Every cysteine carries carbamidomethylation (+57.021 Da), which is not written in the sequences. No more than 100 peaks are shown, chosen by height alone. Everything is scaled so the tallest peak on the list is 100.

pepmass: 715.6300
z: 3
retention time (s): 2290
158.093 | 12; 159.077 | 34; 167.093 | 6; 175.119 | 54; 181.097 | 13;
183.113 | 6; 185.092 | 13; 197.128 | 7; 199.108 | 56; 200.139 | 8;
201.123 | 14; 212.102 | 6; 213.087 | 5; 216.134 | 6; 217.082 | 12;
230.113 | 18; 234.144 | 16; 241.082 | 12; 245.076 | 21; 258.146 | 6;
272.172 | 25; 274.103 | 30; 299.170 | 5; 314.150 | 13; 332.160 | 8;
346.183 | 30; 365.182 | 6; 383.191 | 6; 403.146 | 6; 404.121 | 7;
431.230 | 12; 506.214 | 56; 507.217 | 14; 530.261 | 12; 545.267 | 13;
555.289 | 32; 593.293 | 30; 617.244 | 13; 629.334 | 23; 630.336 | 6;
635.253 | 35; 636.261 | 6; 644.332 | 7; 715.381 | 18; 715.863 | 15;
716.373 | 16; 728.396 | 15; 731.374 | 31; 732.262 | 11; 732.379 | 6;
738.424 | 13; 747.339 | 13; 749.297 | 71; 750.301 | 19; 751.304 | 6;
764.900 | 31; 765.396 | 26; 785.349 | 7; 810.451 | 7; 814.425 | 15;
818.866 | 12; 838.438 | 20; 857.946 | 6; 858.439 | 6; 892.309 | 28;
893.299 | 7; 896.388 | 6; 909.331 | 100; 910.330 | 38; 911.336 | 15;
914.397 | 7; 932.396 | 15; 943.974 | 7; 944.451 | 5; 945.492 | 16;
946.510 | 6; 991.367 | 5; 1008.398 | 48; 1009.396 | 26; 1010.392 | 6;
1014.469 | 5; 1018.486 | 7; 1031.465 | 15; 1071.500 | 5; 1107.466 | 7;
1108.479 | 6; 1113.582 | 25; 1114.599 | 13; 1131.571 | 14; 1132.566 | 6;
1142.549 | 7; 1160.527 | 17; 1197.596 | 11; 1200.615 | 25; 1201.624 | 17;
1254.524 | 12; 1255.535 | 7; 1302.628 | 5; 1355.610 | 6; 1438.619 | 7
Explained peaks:
y1 +R	175.119
y3 +GN	346.183
y4 +C	506.214
y5 +E	635.253
y6 +N	749.297
y7 +C	909.331
y8 +V	1008.398
y9 +V	1107.466
y10 +F	1254.524
b2 +(+42.01)-SS	217.082
y1-NH3	158.093
y5-H2O	617.244
y7-NH3	892.309
y8-NH3	991.367
y12-H2O	1438.619
internal-CNE	404.121
y4 iso1	507.217
y5 iso1	636.261
y6 iso1	750.301
y6 iso2	751.304
y7 iso1	910.330
y7 iso2	911.336
y8 iso1	1009.396
y8 iso2	1010.392
y9 iso1	1108.479
y10 iso1	1255.535
Best match: (+42.01)-SSDEPMTTFVVCNECGNR [99%]
Formula: C85H133N25O34S3 | Monoisotopic mass: 2143.8609 Da | Share of listed intensity explained: 39% | Backbone bonds with an ion: 10 of 17 | Taxon: Homo sapiens | Neutral mass: 2143.868 Da

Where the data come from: The sample was sourced from Homo sapiens. Sample conditions: material: lymph node metastasis tissue; clinical group: metastatic melanoma; extract: tryptic peptides, SCX fractionated; method: nano-LC C18, Q Exactive top10 DDA; fraction: SCX fraction 100 mM KCl. The sample was digested using trypsin. The spectra were recorded with HCD fragmentation.